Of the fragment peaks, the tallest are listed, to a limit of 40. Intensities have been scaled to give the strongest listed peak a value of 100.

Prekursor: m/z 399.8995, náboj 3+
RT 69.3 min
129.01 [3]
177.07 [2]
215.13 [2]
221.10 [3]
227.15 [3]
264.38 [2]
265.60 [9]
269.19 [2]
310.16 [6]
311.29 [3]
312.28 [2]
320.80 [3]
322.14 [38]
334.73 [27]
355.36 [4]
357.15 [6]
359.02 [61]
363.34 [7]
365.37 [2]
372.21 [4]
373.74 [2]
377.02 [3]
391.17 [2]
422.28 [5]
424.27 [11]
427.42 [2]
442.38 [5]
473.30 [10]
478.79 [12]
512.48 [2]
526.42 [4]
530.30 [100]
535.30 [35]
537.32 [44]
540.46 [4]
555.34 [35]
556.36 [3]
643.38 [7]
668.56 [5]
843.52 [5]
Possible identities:
* GAILSLLGYYK, probability 0.99
Precursor error: -3.2 ppm; Explained intensity: 76%; Backbone bonds with an ion: 8 of 10; Measured neutral mass: 1196.677 Da
Interpreted peaks:
530.30,y4
537.32,b6-H2O
322.14,y5^2
555.34,b6
535.30,y9^2
334.73,b7^2
478.79,y8^2
424.27,b5-H2O
473.30,y3
265.60,y4^2
363.34,b8^2
643.38,y5
310.16,y2
442.38,b5
422.28,y7^2
843.52,y7
668.56,b7
355.36,b4
556.36,b6 M+1
129.01,b2

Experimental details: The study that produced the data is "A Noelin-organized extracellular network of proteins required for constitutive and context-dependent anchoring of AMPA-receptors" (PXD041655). Species in the dataset: Mus musculus and Rattus norvegicus. Conditions of this sample: method: Orbitrap Elite, nanoLC-MS/MS, CID top-10, positive; genotype: wild type; treatment: affinity purification with anti-GluA1-4 antibody mix. Protein cleavage by trypsin. How were the ions fragmented? By CID. The fragment scans are low resolution (about ±0.5 m/z).